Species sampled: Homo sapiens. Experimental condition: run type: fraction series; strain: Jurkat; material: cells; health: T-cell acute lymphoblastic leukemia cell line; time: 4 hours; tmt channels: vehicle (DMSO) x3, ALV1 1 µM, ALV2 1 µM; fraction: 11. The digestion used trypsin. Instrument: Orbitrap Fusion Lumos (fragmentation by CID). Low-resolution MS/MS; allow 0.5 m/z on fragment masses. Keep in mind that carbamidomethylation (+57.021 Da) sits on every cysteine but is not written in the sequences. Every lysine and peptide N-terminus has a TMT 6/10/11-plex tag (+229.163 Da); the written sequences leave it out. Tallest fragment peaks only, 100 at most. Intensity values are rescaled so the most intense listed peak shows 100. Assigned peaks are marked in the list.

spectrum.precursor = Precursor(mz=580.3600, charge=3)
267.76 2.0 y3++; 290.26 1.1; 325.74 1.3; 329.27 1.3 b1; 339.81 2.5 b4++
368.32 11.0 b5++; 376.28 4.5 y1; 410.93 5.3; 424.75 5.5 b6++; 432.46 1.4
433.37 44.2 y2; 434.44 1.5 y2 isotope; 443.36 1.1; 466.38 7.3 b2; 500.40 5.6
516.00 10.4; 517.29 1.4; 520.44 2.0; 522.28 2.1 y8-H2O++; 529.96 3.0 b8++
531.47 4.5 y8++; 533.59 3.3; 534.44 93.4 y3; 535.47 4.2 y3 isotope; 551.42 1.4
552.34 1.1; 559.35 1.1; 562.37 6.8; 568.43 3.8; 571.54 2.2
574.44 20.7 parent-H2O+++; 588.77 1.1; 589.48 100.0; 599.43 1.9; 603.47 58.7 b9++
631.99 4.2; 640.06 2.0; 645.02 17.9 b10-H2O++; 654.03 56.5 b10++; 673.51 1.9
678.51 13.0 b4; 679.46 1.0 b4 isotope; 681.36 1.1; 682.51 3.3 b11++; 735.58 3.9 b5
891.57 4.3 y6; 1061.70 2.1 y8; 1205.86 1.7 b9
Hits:
* VHLVGID[Dehydrated]IFTGK	good
PTMs: dehydration on D7
Elemental formula: C77[13C]8H137N17[15N]2O19
Precursor mass error: +2.0 ppm
Matched intensity: 70%
Cleavages seen: 9 of 11
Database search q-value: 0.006
Measured neutral mass: 1738.058 Da
Stretches of unproven order: L3-V4, D7-I8